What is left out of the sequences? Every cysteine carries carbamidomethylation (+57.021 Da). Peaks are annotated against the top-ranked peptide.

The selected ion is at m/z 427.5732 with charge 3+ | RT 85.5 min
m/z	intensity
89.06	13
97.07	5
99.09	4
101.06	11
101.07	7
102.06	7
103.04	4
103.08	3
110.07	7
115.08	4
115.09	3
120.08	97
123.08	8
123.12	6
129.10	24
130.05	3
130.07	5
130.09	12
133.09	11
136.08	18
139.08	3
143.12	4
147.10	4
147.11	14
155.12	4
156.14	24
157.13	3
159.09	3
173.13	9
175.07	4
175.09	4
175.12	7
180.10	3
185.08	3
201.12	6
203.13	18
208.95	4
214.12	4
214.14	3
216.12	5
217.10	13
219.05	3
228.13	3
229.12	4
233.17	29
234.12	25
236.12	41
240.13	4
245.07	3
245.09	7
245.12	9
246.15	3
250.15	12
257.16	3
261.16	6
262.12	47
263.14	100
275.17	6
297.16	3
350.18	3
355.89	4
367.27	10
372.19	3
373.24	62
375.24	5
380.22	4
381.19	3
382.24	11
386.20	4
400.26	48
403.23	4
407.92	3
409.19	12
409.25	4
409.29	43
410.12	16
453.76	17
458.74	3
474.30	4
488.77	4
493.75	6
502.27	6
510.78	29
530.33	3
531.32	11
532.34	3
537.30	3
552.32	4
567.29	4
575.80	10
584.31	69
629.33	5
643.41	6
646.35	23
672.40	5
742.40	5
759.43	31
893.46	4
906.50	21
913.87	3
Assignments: y1 +K = 147.11 | y2 +Q = 275.17 | y3 +Q = 403.23 | y4 +K = 531.32 | y5 +D = 646.35 | y6 +L = 759.43 | y6(2+) = 380.22 | y7 +F = 906.50 | y7(2+) = 453.76 | y8(2+) +N = 510.78 | y9(2+) +F = 584.31 | b2 +IF = 261.16 | y1-H2O = 129.10 | y1-NH3 = 130.09 | y2-H2O = 257.16 | y3-NH3 = 386.20 | y5-NH3 = 629.33 | y8-NH3(2+) = 502.27 | y9-NH3(2+) = 575.80 | a2 = 233.17 | int. DKQ = 372.19 | int. FNF = 409.19 | imm Q = 101.07 | imm F = 120.08
Top hit: IFNFLDKQQK
Reliability: 99%
Alternative assignments: -
PTMs: none
Elemental formula: C60H93N15O16
Precursor mass error: +4.1 ppm
Intensity explained: 37%
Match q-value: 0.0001
Protein match: Deadenylation-dependent mRNA-decapping factor PAT1 (PAT1, P25644)
Measured neutral mass: 1279.698 Da
Order not fixed by the main ion series: none

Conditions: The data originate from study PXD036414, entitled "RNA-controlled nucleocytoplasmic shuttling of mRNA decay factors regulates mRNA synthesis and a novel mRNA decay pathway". The sample was sourced from Saccharomyces cerevisiae. FLAG-tagged Xrn1 interactome affinity purified from yeast, separated by SDS-PAGE, in-gel trypsin digestion, LC-MS/MS on Q Exactive. Sample conditions: treatment: anti-FLAG pull-down (bait Xrn1-FLAG); extract: SDS-PAGE in-gel tryptic digest. The protein sample was treated with trypsin for digestion. For these measurements the instrument was Q Exactive and fragmentation was done by HCD.